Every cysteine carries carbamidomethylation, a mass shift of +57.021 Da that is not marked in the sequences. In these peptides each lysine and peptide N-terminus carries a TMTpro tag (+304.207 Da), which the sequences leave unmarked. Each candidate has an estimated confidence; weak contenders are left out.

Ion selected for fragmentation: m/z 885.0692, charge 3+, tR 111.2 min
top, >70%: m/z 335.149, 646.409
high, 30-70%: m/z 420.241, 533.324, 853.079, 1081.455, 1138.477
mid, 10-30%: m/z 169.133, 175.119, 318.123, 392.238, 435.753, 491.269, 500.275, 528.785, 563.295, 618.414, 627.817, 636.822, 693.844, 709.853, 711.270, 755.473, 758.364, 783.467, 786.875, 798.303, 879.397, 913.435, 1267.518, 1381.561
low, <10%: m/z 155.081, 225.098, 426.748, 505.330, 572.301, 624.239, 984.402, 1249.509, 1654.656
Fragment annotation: y(1)+ (175.119); y(2)+ (335.149); y(5)+ (624.239); y(6)+ (711.270); y(7)+ (798.303); y(9)+ (984.402); y(10)+ (1081.455); y(11)+ (1138.477); y(12)+ (1267.518); y(13)+ (1381.561); y(16)+ (1654.656); b(1)+ (420.241); b(2)+ (533.324); b(3)+ (646.409); b(4)+ (783.467); b(4)++ (392.238); b(5)++ (435.753); b(6)++ (500.275); b(7)++ (528.785); b(8)++ (572.301); b(9)++ (636.822); b(10)++ (693.844); b(11)++ (758.364); b(12)++ (786.875); y(2)-NH3+ (318.123); y(12)-H2O+ (1249.509); b(5)-H2O++ (426.748); b(6)-H2O++ (491.269); b(8)-H2O++ (563.295); b(9)-H2O++ (627.817); a(2)+ (505.330); a(3)+ (618.414); a(4)+ (755.473); parent-NH3+++ (879.397); int GP (155.081); int HS (225.098)
Leading candidate: DLLHSEGSENEGPVSSSSSDCR
Posterior probability: 99%
Mods: only the fixed ones; Chemical formula: C99[13C]7H170N30[15N]2O45S; Precursor mass error: -1.4 ppm; Bonds covered: 18 of 21; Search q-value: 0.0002; Protein: Serine/threonine-protein phosphatase 4 regulatory subunit 2 (PPP4R2, Q9NY27); Protein's organism: Homo sapiens

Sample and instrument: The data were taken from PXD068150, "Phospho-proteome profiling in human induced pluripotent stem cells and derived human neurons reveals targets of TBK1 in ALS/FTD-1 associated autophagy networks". Taxonomy: Homo sapiens. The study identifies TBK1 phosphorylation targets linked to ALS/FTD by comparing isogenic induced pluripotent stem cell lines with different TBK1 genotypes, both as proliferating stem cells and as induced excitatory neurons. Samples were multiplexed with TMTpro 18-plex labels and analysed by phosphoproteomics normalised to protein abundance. The sample: method: TMTpro 18-plex, Orbitrap HCD MS2. Protease for the digest: trypsin. The experiment used HCD for fragmentation.